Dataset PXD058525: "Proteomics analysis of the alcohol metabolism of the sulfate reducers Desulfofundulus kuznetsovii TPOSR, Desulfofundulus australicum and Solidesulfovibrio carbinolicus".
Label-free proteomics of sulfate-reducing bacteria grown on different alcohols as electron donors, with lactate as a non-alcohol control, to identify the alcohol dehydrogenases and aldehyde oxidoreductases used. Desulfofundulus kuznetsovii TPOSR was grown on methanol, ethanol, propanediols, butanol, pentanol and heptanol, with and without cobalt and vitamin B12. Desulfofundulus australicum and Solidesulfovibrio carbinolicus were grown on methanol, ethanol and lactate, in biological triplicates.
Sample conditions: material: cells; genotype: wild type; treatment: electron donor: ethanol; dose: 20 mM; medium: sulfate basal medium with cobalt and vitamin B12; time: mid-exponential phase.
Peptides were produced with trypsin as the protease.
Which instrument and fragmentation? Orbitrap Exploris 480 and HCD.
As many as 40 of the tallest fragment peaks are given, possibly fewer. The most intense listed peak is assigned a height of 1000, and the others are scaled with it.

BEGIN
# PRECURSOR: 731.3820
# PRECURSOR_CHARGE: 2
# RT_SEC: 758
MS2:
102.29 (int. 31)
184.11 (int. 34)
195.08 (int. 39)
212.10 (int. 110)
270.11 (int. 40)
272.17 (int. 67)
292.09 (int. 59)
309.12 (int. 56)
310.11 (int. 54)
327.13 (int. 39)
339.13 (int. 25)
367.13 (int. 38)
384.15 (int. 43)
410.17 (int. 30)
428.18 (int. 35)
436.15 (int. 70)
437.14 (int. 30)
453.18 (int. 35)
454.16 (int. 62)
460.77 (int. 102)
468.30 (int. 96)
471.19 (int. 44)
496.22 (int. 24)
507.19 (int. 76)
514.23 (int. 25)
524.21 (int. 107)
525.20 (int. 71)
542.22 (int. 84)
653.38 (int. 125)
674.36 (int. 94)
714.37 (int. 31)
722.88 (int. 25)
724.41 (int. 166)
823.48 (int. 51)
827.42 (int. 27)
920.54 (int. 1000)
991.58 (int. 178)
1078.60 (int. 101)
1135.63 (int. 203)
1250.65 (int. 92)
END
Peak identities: y2 +PR = 272.17; y4 +PV = 468.30; y6 +GQ = 653.38; y7 +A = 724.41; y8 +V = 823.48; y9 +P = 920.54; y9++ = 460.77; y10 +A = 991.58; y11 +S = 1078.60; y12 +G = 1135.63; y13 +D = 1250.65; y14++ +P = 674.36; b2 +NP = 212.10; b3 +D = 327.13; b4 +G = 384.15; b5 +S = 471.19; b6 +A = 542.22; b2-NH3 = 195.08; b3-H2O = 309.12; b3-NH3 = 310.11; b4-NH3 = 367.13; b5-H2O = 453.18; b5-NH3 = 454.16; b6-H2O = 524.21; b6-NH3 = 525.20; a2 = 184.11; a6 = 514.23; int. PDG = 270.11; int. PDGSA = 428.18
Proposed peptides:
1. NPDGSAPVAGQPVPR 99%
Mods: none | Precursor mass error: +8.4 ppm | Share of listed intensity explained: 88% | Backbone bonds with an ion: 11 of 14 | Protein: Heterodisulfide reductase subunit A (C3Y92_17695, A0A4P6HU23) | Measured neutral mass: 1460.749 Da | Order not shown by the fragments: G10-Q11, P12-V13, P14-R15